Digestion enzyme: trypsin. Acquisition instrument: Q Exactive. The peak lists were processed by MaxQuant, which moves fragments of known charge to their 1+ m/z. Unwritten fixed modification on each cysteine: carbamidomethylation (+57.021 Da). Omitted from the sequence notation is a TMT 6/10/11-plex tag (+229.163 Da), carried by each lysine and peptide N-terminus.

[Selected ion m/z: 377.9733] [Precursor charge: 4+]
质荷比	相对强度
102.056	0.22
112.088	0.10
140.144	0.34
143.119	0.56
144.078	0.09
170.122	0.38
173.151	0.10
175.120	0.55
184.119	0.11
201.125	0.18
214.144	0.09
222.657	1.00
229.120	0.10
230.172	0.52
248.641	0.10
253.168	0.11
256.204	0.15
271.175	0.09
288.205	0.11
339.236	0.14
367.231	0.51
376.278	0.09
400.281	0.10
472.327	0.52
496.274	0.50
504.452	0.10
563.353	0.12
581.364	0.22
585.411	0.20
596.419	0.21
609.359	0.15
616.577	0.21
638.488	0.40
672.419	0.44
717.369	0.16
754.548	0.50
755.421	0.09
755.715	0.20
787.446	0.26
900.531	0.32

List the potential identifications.
  HEIIDLDLRR - confident, 99%

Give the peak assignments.
mz,ion
102.056,immonium E
112.088,immonium R-NH3
175.120,y1
184.119,b1²⁺
201.125,internal ID-CO
214.144,y3-NH3²⁺
222.657,y3²⁺
229.120,internal ID
230.172,whole tag
248.641,b2²⁺
339.236,a1
367.231,b1
496.274,b2
581.364,a3
609.359,b3
672.419,y5
787.446,y6
900.531,y7

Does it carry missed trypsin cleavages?
1: after R9.